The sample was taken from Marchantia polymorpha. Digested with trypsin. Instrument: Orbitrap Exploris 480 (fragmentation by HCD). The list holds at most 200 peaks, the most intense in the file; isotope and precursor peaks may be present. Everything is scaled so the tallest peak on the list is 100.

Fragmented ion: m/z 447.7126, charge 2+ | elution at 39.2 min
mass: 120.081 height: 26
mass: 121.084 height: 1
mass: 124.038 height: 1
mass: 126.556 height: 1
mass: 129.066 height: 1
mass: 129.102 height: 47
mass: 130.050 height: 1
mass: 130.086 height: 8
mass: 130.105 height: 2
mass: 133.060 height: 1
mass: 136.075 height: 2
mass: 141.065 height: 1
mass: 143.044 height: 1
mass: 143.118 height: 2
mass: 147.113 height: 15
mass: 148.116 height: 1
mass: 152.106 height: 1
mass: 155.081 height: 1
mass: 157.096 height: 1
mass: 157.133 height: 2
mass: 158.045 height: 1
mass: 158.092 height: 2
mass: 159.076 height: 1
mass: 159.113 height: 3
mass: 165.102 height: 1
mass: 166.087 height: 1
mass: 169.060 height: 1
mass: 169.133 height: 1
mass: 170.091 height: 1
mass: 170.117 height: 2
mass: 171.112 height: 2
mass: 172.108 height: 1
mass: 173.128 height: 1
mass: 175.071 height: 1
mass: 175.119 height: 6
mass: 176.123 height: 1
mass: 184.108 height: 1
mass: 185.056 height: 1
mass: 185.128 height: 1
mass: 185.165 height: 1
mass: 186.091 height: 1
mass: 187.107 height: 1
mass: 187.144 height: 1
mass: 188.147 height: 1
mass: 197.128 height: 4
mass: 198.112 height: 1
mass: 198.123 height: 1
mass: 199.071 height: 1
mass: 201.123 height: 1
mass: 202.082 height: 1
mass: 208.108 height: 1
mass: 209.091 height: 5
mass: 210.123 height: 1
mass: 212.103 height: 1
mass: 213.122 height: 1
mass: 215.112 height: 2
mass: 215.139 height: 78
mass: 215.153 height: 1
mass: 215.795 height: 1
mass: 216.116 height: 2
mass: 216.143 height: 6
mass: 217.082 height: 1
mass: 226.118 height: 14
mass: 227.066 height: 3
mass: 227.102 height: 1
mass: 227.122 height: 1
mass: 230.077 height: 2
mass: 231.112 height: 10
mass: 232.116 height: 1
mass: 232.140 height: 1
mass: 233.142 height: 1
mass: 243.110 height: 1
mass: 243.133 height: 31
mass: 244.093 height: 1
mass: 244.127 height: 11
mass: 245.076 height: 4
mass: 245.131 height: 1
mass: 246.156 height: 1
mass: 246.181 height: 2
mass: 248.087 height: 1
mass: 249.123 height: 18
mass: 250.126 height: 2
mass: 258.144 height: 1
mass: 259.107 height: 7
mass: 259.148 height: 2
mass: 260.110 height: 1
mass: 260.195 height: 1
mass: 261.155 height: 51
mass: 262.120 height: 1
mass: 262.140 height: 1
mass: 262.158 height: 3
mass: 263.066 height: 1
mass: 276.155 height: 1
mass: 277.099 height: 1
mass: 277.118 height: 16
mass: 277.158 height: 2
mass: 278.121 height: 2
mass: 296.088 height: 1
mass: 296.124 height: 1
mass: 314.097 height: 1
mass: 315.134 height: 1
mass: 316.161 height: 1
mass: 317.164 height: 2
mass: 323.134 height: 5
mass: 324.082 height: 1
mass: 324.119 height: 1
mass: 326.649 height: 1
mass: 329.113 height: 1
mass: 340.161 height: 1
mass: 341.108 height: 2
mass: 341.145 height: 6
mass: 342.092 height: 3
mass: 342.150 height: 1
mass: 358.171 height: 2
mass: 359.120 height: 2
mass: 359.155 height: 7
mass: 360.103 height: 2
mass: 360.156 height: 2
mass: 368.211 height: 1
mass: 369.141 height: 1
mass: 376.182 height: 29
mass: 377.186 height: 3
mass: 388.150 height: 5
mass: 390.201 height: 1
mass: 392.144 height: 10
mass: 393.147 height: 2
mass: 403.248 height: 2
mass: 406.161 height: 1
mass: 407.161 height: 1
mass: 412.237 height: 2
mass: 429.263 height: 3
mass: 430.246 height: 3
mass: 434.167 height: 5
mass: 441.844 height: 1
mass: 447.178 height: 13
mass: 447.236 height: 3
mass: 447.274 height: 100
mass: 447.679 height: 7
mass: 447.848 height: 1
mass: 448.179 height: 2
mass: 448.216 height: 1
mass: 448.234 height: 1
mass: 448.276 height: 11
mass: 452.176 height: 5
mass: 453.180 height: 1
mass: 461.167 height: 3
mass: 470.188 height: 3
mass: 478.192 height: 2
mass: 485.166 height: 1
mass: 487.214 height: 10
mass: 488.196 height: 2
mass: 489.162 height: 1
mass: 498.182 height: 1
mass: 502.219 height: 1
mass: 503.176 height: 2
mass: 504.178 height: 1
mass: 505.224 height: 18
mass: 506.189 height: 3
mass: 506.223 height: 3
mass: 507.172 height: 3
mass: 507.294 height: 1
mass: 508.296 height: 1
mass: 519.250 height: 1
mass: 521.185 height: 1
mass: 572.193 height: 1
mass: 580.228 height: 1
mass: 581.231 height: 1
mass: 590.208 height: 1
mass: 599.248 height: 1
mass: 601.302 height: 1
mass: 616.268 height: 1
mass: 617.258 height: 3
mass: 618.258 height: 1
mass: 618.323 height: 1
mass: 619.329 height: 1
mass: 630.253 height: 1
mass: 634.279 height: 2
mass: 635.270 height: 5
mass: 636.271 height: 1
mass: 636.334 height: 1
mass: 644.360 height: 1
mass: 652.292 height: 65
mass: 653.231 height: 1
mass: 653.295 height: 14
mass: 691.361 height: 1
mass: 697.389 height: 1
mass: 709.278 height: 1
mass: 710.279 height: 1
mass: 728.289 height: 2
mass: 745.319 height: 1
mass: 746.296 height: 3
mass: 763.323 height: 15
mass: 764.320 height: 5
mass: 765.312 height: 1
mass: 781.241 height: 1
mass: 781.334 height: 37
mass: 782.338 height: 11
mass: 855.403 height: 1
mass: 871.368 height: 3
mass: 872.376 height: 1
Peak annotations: 215.139 a(2)+; 652.292 y(5)+; 261.155 y(2)+; 129.102 y(1)-H2O+; 781.334 y(6)+; 243.133 b(2)+; 376.182 y(3)+; 120.081 immonium F; 249.123 internal EF-CO; 505.224 y(4)+; 277.118 internal EF; 147.113 y(1)+; 763.323 y(6)-H2O+; 653.295 y(5)+ iso1; 782.338 y(6)+ iso1; 244.127 y(2)-NH3+; 392.144 internal FED; 487.214 y(4)-H2O+; 130.086 y(1)-NH3+; 359.155 y(3)-NH3+; 259.107 internal EF-H2O; 764.320 y(6)-H2O+ iso1; 635.270 y(5)-NH3+; 388.150 internal EFE-H2O; 245.076 internal ED; 262.158 y(2)+ iso1; 506.189 internal FEDN; 227.066 internal ED-H2O; 506.223 y(4)+ iso1; 377.186 y(3)+ iso1; 488.196 y(4)-NH3+; 341.108 internal EDN-H2O; 130.105 y(1)-H2O+ iso1; 359.120 internal EDN; 250.126 internal EF-CO iso1; 230.077 internal DN; 393.147 internal FED iso1; 278.121 internal EF iso1; 358.171 y(3)-H2O+; 360.156 y(3)-NH3+ iso1; 521.185 internal EFED; 406.161 internal EFE; 217.082 internal ED-CO; 326.649 y(5)++; 390.201 b(3)+; 148.116 y(1)+ iso1; 121.084 immonium F iso1; 202.082 internal DN-CO; 636.271 y(5)-NH3+ iso1; 245.131 y(2)-NH3+ iso1; 260.110 internal EF-H2O iso1
Possible identities:
* IEFEDNK (confidence 99%)
Formula: C39H59N9O15 | Calculated mass: 893.4131 Da | Bonds covered: 6 of 6 | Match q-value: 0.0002 | Measured neutral mass: 893.411 Da